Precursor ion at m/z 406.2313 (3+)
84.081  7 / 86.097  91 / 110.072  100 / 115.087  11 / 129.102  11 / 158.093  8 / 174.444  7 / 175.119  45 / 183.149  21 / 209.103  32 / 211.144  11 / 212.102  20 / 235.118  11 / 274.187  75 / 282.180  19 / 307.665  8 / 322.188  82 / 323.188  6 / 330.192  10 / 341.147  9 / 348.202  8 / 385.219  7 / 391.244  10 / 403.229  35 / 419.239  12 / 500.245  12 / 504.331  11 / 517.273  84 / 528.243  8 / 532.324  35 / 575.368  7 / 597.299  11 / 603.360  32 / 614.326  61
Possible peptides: {"LAHPLAPNEVR": "almost certain, 99%"}
Formula: C54H89N17O15
Theoretical neutral mass: 1215.6724 Da
Explained intensity: 94%
Backbone bonds with an ion: 8 of 10
Marked peaks: 110.072 -> imm H, 86.097 -> imm L/I, 517.273 -> y4, 322.188 -> b3, 274.187 -> y2, 614.326 -> y5, 175.119 -> y1, 532.324 -> b5, 403.229 -> y3, 209.103 -> int. AH, 603.360 -> b6, 183.149 -> int. PL-CO, 212.102 -> int. PN, 282.180 -> int. PLA, 500.245 -> y4-NH3, 419.239 -> b4, 211.144 -> int. PL, 235.118 -> int. HP, 597.299 -> y5-NH3, 504.331 -> a5, 391.244 -> a4, 341.147 -> int. PNE, 158.093 -> y1-NH3, 348.202 -> int. HPL, 307.665 -> y5++, 385.219 -> y3-H2O, 575.368 -> a6

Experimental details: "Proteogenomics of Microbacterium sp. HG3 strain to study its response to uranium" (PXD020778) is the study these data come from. This sample is of Microbacterium sp. origin. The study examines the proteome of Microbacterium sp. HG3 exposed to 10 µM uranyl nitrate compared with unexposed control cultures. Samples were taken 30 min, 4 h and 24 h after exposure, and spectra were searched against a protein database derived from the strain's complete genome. The sample: strain: HG3. Enzyme: trypsin. Measurements were performed with Q Exactive HF as the instrument.